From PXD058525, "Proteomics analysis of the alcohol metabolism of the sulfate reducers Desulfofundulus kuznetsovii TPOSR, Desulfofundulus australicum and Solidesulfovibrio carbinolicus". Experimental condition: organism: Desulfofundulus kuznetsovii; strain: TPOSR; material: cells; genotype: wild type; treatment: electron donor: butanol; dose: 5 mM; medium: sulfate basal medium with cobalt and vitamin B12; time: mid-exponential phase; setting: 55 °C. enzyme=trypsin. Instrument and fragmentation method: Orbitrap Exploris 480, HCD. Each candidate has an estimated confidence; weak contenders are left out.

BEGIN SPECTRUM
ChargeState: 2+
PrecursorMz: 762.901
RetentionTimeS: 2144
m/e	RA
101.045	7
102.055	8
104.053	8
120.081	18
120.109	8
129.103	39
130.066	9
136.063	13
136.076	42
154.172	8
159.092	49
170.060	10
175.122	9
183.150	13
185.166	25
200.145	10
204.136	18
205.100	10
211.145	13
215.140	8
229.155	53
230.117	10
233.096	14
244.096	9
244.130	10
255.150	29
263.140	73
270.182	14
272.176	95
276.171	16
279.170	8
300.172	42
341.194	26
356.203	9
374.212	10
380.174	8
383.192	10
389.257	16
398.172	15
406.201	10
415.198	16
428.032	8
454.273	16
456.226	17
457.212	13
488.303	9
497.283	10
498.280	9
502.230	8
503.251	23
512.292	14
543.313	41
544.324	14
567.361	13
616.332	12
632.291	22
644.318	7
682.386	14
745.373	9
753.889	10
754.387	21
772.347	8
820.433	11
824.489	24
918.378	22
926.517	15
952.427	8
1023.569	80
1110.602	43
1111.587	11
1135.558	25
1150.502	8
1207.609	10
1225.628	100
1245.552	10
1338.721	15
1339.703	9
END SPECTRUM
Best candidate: WLDSPMIDIIHGK (very high)
PTMs: none
Monoisotopic mass: 1523.7806 Da
Intensity explained: 44%
Bonds covered: 10 of 12
From protein: Succinate dehydrogenase / fumarate reductase flavoprotein subunit (SAMN02745218_02776, A0A1M5DB92)
Residues: 387-399
Peptide ends: one end was not made by the enzyme
Order not shown by the fragments: M6-I7, G12-K13
Fragment ions: imm(M) at 104.053; y1-H2O at 129.103; imm(W) at 159.092; y2 at 204.136; a2 at 272.176; b2 at 300.172; y3 at 341.194; b3 at 415.198; y4 at 454.273; int(PMID) at 457.212; b4 at 502.230; y9²⁺ at 512.292; y5 at 567.361; y6 at 682.386; precursor-H2O²⁺ at 753.889; precursor-NH3²⁺ at 754.387; y8 at 926.517; y9 at 1023.569; y10 at 1110.602; y11-H2O at 1207.609; y11 at 1225.628; y12 at 1338.721